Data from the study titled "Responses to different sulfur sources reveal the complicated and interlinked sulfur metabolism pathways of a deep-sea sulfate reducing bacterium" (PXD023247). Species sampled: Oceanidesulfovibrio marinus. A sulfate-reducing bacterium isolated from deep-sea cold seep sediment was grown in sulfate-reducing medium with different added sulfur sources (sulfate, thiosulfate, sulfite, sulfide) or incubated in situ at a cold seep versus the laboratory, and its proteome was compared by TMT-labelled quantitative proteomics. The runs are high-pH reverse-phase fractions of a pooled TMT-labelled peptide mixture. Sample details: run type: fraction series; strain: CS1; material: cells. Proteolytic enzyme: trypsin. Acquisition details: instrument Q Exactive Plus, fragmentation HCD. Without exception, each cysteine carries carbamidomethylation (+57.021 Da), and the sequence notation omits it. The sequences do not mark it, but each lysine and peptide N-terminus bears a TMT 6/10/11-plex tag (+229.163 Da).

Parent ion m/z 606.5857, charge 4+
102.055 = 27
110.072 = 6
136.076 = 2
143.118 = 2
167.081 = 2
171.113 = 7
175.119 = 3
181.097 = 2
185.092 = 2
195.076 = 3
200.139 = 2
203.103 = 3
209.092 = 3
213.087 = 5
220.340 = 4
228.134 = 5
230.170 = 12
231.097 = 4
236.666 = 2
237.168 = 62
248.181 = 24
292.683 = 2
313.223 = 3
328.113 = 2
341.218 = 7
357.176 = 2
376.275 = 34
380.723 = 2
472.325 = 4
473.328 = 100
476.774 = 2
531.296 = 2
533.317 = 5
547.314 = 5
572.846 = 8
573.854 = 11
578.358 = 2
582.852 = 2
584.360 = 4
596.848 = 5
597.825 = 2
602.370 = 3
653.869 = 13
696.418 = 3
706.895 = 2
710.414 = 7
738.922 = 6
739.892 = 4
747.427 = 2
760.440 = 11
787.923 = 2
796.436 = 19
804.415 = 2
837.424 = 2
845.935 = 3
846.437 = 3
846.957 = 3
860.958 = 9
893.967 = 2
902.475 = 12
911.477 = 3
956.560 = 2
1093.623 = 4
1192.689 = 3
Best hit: LGADAVSLHVNLGDETEPK
Confidence: 99%
Chemical formula: C100[13C]8H177N25[15N]2O35
Theoretical neutral mass: 2422.3109 Da
Intensity explained: 73%
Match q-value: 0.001
Taxon: Oceanidesulfovibrio marinus
Precursor neutral mass: 2422.314 Da
Fragment annotation:
473.328  y2
237.168  y2^2+
376.275  y1
102.055  immonium E
796.436  b14^2+
653.869  b11^2+
902.475  b16-18^2+
230.170  cleaved tag
860.958  b15^2+
710.414  b12^2+
171.113  internal AV
110.072  immonium H
738.922  b13^2+
213.087  internal ET-18
596.848  b10^2+
228.134  internal NL
547.314  b9^2+
1093.623  b9
584.360  y3-18
231.097  internal ET
602.370  y3
1192.689  b10
911.477  b16^2+
203.103  internal ET-28
200.139  internal NL-28
956.560  b8
787.923  b14-17^2+
292.683  y3-18^2+
357.176  internal ADAV
143.118  internal AV-28